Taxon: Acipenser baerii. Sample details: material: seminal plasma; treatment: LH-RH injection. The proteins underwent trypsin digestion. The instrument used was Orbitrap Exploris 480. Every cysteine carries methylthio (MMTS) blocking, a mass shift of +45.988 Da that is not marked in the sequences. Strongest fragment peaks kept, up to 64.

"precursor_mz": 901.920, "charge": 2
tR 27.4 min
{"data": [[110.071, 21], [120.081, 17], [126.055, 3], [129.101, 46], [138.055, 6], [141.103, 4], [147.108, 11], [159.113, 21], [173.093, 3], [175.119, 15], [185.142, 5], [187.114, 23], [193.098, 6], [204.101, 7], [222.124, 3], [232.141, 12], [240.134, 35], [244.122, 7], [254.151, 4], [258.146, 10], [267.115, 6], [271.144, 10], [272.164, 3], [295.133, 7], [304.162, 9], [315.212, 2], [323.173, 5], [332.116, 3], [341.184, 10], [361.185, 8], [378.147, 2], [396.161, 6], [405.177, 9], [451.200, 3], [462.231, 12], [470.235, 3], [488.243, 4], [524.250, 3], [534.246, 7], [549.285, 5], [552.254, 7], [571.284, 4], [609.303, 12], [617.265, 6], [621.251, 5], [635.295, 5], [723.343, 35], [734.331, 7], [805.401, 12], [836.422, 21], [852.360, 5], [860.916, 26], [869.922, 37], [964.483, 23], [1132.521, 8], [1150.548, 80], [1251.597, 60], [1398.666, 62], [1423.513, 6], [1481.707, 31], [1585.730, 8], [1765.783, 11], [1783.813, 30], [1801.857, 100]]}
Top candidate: EKM(ox)FTGEQINFTEGR [99%]
Elemental formula: C77H119N21O27S; Intensity explained: 53%; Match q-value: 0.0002; Precursor neutral mass: 1801.825 Da
Fragment assignments:
120.081,immonium F
175.119,y1
232.141,y2
240.134,b2-H2O
258.146,b2
341.184,b3-CH4SO
361.185,y3
378.147,internal M(ox)FT-H2O
396.161,internal M(ox)FT
405.177,b3
462.231,y4
534.246,b4-H2O
552.254,b4
609.303,y5
635.295,b5-H2O
723.343,y6
836.422,y7
869.922,parent-CH4SO^2+
964.483,y8
1132.521,y10-H2O
1150.548,y10
1251.597,y11
1398.666,y12
1481.707,y13-CH4SO